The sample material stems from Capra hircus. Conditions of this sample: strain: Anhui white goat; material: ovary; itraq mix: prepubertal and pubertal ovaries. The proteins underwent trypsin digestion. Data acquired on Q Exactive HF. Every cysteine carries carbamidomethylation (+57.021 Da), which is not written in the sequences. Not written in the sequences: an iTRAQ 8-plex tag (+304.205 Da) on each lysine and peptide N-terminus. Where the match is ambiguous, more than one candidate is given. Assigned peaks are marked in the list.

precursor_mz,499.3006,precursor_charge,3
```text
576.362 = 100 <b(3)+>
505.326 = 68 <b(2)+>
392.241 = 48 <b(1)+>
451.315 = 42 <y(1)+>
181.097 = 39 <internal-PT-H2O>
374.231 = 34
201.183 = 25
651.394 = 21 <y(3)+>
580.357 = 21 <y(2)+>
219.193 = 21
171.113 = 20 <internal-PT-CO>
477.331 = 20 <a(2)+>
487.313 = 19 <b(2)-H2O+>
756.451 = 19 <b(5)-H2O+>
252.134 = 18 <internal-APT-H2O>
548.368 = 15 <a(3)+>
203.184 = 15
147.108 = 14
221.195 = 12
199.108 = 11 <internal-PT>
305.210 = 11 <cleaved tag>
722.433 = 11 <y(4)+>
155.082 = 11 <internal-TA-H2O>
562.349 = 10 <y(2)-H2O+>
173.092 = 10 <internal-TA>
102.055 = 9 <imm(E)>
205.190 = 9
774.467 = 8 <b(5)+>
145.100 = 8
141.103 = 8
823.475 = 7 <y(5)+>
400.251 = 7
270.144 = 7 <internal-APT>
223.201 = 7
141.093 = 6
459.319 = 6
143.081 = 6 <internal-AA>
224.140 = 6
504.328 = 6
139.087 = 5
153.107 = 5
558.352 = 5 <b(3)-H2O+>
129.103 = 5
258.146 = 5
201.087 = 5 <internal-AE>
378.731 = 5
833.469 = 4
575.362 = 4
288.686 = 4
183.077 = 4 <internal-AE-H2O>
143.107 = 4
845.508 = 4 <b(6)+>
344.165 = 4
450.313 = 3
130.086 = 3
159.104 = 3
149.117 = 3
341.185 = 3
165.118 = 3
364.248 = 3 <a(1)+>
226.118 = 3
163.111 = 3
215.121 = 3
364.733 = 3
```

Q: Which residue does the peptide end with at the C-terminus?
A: Lysine, K.

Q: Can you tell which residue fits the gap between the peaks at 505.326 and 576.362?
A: The gap comes to 71.036. The residue that fits is alanine (A), residue mass 71.037.

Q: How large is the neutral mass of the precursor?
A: Taking the proton mass 1.00728 off the m/z and then multiplying by 3 gives 1494.880 Da.

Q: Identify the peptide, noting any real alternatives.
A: SLAPTAAEK
Reliability: near certain